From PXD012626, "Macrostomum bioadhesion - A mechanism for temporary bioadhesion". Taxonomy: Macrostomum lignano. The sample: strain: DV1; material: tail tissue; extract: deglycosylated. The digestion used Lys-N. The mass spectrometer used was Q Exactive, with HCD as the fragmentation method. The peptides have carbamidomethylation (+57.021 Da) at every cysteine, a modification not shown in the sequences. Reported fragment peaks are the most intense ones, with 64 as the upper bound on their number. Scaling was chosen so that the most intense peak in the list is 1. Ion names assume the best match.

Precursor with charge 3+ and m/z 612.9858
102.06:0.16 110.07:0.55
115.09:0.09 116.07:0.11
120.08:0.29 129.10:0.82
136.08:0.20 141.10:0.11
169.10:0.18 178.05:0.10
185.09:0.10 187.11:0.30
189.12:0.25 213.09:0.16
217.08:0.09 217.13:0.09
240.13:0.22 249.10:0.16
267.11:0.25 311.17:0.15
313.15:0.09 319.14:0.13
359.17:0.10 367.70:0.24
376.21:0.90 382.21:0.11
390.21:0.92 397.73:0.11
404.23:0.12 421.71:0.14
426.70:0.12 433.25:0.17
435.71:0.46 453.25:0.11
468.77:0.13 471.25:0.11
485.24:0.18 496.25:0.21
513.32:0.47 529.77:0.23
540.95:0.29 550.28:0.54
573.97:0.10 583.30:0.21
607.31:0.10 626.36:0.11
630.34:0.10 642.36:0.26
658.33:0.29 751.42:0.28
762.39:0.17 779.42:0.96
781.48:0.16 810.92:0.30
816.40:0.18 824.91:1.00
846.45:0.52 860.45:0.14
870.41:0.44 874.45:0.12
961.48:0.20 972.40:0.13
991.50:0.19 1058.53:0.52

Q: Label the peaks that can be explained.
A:
102.06,immonium E
110.07,immonium H
169.10,internal VS-H2O
185.09,internal PD-CO
187.11,internal VS
189.12,y2
213.09,internal PD
217.08,internal SE
249.10,internal EH-H2O
267.11,internal EH
390.21,b6(2+)
496.25,b8(2+)
513.32,b4
529.77,y9(2+)
607.31,p-NH3(3+)
642.36,b5
658.33,b10-H2O(2+)
751.42,a6
762.39,b6-NH3
779.42,b6
816.40,b13-NH3(2+)
824.91,b13(2+)
846.45,y7
874.45,b14(2+)
961.48,y8
991.50,b8
1058.53,y9

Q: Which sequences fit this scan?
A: {"KIRDEHPDWRVSEVA": "99%"}